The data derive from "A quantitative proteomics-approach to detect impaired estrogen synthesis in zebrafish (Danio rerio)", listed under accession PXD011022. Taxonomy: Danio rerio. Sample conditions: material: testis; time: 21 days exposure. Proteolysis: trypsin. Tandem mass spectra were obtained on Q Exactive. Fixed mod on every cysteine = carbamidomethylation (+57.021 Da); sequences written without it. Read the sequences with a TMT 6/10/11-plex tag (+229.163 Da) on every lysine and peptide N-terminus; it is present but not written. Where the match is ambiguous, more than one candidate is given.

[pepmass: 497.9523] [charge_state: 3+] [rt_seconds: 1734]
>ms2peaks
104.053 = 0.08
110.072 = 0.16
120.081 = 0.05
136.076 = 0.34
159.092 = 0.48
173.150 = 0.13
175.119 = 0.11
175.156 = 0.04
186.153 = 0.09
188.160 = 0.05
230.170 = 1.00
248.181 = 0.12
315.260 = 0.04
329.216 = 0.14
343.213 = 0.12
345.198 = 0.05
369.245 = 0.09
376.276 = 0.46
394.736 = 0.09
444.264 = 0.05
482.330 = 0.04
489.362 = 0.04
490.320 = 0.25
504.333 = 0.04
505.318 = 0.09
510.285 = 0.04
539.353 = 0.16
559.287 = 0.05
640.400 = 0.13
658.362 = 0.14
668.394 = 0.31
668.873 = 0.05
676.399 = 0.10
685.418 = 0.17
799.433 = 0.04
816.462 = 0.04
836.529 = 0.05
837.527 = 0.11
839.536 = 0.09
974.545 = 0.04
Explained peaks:
| m/z | ion |
|---|---|
| 376.28 | y(1) +K |
| 490.32 | y(2) +N |
| 676.40 | y(3) +W |
| 685.42 | b(4) |
| 343.21 | b(4)++ |
| 816.46 | b(5) +M |
| 482.33 | b(2)-NH3 |
| 539.35 | b(3)-NH3 |
| 668.39 | b(4)-NH3 |
| 799.43 | b(5)-NH3 |
| 104.05 | imm. M |
| 159.09 | imm. W |
| 230.17 | whole tag |
Peptide: RLGEMWNK
Reliability: near certain, 99%
Other possibilities: none in contention
Intensity explained: 57% | Bond coverage: 4 of 7 | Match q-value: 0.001 | From protein: High mobility group box 1a (hmgb1a, Q6NX86) | Location: 127-134 | Precursor neutral mass: 1490.835 Da